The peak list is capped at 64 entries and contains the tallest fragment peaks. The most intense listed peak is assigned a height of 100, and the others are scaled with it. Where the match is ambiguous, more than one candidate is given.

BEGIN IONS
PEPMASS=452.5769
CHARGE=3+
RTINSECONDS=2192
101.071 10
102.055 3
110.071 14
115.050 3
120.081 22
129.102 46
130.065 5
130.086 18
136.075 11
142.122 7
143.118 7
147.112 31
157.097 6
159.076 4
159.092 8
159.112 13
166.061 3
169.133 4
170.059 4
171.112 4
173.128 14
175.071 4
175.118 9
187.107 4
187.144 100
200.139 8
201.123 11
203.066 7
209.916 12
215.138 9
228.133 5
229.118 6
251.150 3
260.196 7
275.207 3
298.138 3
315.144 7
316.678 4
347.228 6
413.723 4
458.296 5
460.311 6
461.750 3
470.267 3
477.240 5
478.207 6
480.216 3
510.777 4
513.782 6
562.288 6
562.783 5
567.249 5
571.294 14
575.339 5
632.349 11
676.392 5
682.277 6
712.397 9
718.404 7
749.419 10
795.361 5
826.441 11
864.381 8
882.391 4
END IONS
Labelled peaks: 147.112 [y1 +K] | 260.196 [y2 +L] | 347.228 [y3 +S] | 460.311 [y4 +L] | 575.339 [y5 +D] | 712.397 [y6 +H] | 826.441 [y7 +N] | 413.723 [y7²⁺] | 470.267 [y8²⁺ +L] | 513.782 [y9²⁺ +S] | 571.294 [y10²⁺ +D] | 215.138 [b2 +TI] | 129.102 [y1-H2O] | 130.086 [y1-NH3] | 461.750 [y8-NH3²⁺] | 562.288 [y10-H2O²⁺] | 562.783 [y10-NH3²⁺] | 187.144 [a2] | 173.128 [int(SL-CO)] | 175.071 [int(DS-CO)] | 200.139 [int(LN-CO)] | 201.123 [int(SL)] | 203.066 [int(DS)] | 228.133 [int(LN)] | 229.118 [int(ID)] | 480.216 [int(LNHD)] | 110.071 [H immonium]
Ranking:
#1 TIDSLNHDLSLK (0.99)
Modifications: none | Molecular formula: C58H98N16O21 | Calculated mass: 1354.7092 Da | Share of listed intensity explained: 60% | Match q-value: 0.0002 | From protein: Major antigen-like (LOC116302482, A0A6P8ILJ0) | Location: 2101-2112 | Observed mass: 1354.709 Da

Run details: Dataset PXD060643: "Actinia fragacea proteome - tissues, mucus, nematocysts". Sample source (organism): Actinia fragacea. Sample details: extract: SDT buffer protein extract, trypsin digest. Enzyme used for proteolysis: trypsin. Spectrometer: Q Exactive HF.